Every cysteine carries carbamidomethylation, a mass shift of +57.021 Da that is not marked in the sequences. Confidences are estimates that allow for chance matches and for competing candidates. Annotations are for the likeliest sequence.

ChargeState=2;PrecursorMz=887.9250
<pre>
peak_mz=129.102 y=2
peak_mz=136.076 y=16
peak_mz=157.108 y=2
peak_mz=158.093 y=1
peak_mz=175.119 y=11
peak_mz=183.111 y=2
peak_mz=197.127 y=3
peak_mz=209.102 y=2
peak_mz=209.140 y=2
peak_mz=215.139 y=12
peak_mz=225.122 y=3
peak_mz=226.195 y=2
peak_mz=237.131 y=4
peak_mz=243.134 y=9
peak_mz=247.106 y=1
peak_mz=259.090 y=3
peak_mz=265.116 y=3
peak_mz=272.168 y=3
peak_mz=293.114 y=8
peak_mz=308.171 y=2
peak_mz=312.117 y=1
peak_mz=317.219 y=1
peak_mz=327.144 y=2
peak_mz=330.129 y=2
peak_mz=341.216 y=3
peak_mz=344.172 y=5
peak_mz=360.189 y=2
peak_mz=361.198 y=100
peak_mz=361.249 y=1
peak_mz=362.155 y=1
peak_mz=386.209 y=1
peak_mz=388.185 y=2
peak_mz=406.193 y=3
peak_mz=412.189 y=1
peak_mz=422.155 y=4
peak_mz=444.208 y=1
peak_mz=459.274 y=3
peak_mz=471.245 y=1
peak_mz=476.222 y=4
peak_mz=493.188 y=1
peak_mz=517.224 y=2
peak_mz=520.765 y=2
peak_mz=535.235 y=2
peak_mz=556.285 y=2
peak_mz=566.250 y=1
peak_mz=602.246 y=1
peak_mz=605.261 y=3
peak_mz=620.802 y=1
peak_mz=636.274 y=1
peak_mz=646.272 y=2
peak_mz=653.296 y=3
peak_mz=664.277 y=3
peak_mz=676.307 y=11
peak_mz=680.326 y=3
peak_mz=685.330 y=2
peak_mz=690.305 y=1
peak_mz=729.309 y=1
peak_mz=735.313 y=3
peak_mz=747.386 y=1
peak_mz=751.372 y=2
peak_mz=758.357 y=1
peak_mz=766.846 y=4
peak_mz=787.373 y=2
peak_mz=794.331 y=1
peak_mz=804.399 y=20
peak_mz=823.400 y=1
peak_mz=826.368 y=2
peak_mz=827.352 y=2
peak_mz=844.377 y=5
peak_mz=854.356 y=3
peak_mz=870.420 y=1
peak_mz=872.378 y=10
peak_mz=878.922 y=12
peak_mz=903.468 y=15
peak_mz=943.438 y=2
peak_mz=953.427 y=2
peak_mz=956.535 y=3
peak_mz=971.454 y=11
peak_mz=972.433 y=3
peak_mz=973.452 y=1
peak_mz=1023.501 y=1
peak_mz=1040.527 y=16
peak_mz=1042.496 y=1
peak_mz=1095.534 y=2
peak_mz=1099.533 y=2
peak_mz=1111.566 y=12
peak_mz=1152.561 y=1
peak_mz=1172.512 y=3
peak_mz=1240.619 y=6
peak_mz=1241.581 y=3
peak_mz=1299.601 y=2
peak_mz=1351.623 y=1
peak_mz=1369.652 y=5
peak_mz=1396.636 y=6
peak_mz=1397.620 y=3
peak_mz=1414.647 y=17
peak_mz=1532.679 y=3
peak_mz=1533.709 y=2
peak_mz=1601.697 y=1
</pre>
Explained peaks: y1 +R 175.119; y2 +W 361.198; y3 +D 476.222; y4 +E 605.261; y5 +A 676.307; y6 +K 804.399; y7 +V 903.468; y8 +H 1040.527; y8++ 520.765; y9 +A 1111.566; y9++ 556.285; y10 +E 1240.619; y10++ 620.802; y11 +E 1369.652; y11++ 685.330; y12++ +Y 766.846; y13++ +L 823.400; b2 +EL 243.134; b3 +Y 406.193; b4 +E 535.235; b5 +E 664.277; b6 +A 735.313; b7 +H 872.378; b8 +V 971.454; b9 +K 1099.533; b11 +AE 1299.601; b12 +D 1414.647; y1-H2O 157.108; y1-NH3 158.093; y2-NH3 344.172; y6-NH3 787.373; y8-NH3 1023.501; y11-H2O 1351.623; y12-NH3++ 758.357; b2-H2O 225.122; b3-H2O 388.185; b4-H2O 517.224; b5-H2O 646.272; b7-H2O 854.356; b8-H2O 953.427; b10-H2O 1152.561; b12-H2O 1396.636; b12-NH3 1397.620; a2 215.139; a7 844.377; precursor-H2O++ 878.922; int. AH 209.102; int. EE 259.090; int. YE-CO 265.116; int. YE 293.114; int. AHV 308.171; int. EEA-H2O 312.117; int. EEA 330.129; int. YEE 422.155; int. KAED 444.208; imm Y 136.076
Candidates, best first: {"ELYEEAHVKAEDWR": "confident, 99%"}
Mods: none
Chemical formula: C79H115N21O26
Calculated mass: 1773.8322 Da
Bond coverage: 13 of 13
Taxon: Streptomyces peucetius
Residues whose order the peaks leave open: none

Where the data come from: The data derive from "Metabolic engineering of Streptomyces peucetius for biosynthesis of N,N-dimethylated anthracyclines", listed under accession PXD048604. Origin (species): Streptomyces peucetius subsp. caesius. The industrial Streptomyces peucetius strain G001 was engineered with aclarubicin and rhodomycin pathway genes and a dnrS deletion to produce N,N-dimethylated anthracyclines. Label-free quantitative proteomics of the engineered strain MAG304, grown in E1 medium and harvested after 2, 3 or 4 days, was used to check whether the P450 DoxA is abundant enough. Protease: trypsin. The fragmentation method was HCD, and the measurements were made on Q Exactive HF.